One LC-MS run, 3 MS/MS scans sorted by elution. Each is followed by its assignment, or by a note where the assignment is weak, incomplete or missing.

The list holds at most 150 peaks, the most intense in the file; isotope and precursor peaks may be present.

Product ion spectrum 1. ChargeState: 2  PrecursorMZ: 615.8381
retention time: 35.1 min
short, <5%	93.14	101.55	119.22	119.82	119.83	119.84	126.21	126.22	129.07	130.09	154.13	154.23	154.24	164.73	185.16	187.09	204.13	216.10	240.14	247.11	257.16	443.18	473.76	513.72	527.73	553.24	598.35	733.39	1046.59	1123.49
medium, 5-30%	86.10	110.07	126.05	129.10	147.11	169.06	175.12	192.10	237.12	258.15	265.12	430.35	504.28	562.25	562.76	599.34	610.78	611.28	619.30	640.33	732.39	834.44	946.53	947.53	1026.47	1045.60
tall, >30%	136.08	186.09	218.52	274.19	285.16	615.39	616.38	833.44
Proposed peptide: GQVITIDK(cam)DGK
Confidence: likely, 70%
Peak identities: Imm-L/I = 86.10 | y1-H2O = 129.10 | y1-NH3 = 130.09 | y1 = 147.11 | b2-NH3 = 169.06 | b2 = 186.09 | b2 iso1 = 187.09 | y2 = 204.13 | a3 = 257.16 | b3 = 285.16 | y8²⁺ = 473.76 | y4 = 504.28 | y5 = 619.30 | y6 = 732.39 | y6 iso1 = 733.39 | y7 = 833.44 | y7 iso1 = 834.44 | y8 = 946.53 | y8 iso1 = 947.53 | y9 = 1045.60

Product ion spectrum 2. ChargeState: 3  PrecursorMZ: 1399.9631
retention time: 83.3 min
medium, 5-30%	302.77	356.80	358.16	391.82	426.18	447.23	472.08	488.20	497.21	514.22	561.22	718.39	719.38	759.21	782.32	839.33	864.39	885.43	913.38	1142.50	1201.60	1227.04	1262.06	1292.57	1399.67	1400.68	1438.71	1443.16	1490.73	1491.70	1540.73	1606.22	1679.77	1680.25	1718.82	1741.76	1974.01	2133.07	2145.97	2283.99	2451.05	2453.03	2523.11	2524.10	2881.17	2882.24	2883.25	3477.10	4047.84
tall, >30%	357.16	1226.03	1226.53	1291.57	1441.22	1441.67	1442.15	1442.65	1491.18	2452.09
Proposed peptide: GM(ox)PMQMFFMVVPYVAPAHEQ(deam)FSTFDYTYSC(cam)GIGSGAR as its M+1 isotope
Confidence: probable, 90%
Matched intensity: 43%
Peak identities: internal PMQ = 357.16 | internal PMQ iso1 = 358.16 | y5 = 447.23 | internal PMQM = 488.20 | b5 = 561.22 | b7 = 839.33 | y9 = 864.39 | y20²⁺ = 1142.50 | y23²⁺ = 1262.06 | y12 = 1291.57 | y12 iso1 = 1292.57 | y26²⁺ = 1441.67 | y27²⁺ = 1491.18 | y28²⁺ = 1540.73 | y29²⁺ = 1606.22 | y30²⁺ = 1679.77 | y16 = 1741.76 | y20 = 2283.99 | y22 = 2452.09 | y23 = 2523.11 | y23 iso1 = 2524.10 | y26 = 2882.24 | y26 iso1 = 2883.25

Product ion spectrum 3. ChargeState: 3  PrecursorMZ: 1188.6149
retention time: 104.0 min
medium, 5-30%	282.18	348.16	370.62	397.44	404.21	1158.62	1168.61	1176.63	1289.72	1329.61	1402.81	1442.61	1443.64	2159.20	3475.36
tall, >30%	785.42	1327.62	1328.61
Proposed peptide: WLPVHTVETILISVISM(ox)LADPNDESPANVDAAK as its M+2 isotope
Confidence: possible, 60%
Peak identities: internal ISM(ox) = 348.16 | y4 = 404.21 | y8 = 785.42 | b10-H2O = 1158.62 | b10 = 1176.63 | b11 = 1289.72 | y13 = 1327.62 | y13 iso1 = 1328.61 | y13 iso2 = 1329.61 | b12 = 1402.81 | y14 = 1442.61

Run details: The sample analysed here came from Drosophila melanogaster. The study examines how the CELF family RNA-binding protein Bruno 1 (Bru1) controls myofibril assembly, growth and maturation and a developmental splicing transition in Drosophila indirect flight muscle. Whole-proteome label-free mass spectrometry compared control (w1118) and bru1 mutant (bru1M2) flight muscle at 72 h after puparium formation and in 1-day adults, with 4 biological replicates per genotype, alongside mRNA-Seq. Dissected flight muscle (30 flies per sample) processed with iST kit (trypsin); peptides separated on 25 cm C18 nanoLC column, 100 min gradient; Q Exactive HF, data-dependent top-10 acquisition, label-free. Conditions of this sample: material: flight muscle. Peptides were produced with trypsin as the protease. Peptides were fragmented with HCD and the spectra were recorded on Q Exactive HF.